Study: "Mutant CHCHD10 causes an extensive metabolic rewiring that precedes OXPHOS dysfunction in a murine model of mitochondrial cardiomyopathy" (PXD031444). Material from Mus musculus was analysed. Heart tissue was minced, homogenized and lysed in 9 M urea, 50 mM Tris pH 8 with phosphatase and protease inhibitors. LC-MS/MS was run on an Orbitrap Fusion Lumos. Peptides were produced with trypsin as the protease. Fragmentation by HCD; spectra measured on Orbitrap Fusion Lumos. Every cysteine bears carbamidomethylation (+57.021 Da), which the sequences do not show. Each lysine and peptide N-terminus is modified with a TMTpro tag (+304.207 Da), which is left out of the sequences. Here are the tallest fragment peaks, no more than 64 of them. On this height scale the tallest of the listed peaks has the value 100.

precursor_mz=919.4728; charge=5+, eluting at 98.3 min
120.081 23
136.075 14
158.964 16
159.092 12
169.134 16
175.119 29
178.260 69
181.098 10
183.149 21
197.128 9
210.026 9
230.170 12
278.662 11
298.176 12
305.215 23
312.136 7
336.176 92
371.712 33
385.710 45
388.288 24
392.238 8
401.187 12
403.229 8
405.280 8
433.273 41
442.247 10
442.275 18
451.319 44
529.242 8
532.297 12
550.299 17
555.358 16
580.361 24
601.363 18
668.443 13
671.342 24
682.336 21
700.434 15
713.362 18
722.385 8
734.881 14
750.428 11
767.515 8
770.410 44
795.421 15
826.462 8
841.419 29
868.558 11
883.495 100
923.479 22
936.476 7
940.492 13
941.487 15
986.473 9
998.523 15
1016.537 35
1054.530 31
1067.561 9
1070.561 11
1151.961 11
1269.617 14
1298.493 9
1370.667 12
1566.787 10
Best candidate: HNDVIPTMAQGVTEYKESFGVDPVTSQNVQYFLDR (prob. 90%)
Error: +2.9 ppm | Intensity explained: 53% | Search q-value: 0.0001 | From protein: [Pyruvate dehydrogenase (acetyl-transferring)] kinase isozyme 1, mitochondrial (Pdk1, Q8BFP9) | Position in protein: 149-183 | Taxon: Mus musculus | Neutral mass: 4592.328 Da
Peak assignments: 175.119 (y1), 403.229 (y3), 550.299 (y4), 713.362 (y5), 841.419 (y6), 940.492 (y7), 1054.530 (y8), 1269.617 (y10), 1370.667 (y11), 1566.787 (y13), 442.275 (b1), 278.662 (b2++), 671.342 (b3), 336.176 (b3++), 770.410 (b4), 385.710 (b4++), 883.495 (b5), 442.247 (b5++), 734.881 (b11++), 169.134 (int. PV-CO), 197.128 (int. PV), 298.176 (int. PVT), 401.187 (int. PTMA), 529.242 (int. PTMAQ), 826.462 (int. TEYK), 120.081 (F immonium), 136.075 (Y immonium), 305.215 (intact tag), 941.487 (y7 M+1)